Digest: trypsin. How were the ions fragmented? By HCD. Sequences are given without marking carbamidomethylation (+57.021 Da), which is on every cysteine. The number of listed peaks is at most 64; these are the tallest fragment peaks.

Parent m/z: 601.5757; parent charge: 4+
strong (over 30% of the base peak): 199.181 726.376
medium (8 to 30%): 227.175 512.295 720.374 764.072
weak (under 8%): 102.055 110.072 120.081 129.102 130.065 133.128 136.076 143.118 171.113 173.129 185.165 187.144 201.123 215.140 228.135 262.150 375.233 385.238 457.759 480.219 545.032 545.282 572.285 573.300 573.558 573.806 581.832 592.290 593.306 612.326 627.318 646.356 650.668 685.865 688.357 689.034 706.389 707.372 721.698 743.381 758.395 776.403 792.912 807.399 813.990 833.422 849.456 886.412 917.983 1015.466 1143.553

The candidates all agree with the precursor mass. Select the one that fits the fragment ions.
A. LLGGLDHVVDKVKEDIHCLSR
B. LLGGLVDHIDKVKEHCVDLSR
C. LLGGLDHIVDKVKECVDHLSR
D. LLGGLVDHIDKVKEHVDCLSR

LLGGLDHIVDKVKECVDHLSR, choice C.

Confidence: confident
Peaks accounted for: 102.055 = Imm-E; 110.072 = Imm-H; 143.118 = int(LG-CO); 171.113 = int(LG); 173.129 = int(LS-CO); 199.181 = a(2); 201.123 = int(LS); 227.175 = b(2); 228.135 = int(LGG); 262.150 = y(2); 375.233 = y(3); 512.295 = y(4); 545.032 = y(19)^4; 545.282 = y(19)^4 iso1; 572.285 = y(9)^2; 612.326 = y(15)^3; 627.318 = y(5); 650.668 = y(16)^3; 685.865 = y(11)^2; 688.357 = y(17)^3; 706.389 = b(7); 707.372 = y(18)^3; 743.381 = y(12)^2; 764.072 = y(20)^3; 792.912 = y(13)^2; 849.456 = y(14)^2; 886.412 = y(7); 917.983 = y(15)^2; 1015.466 = y(8); 1143.553 = y(9)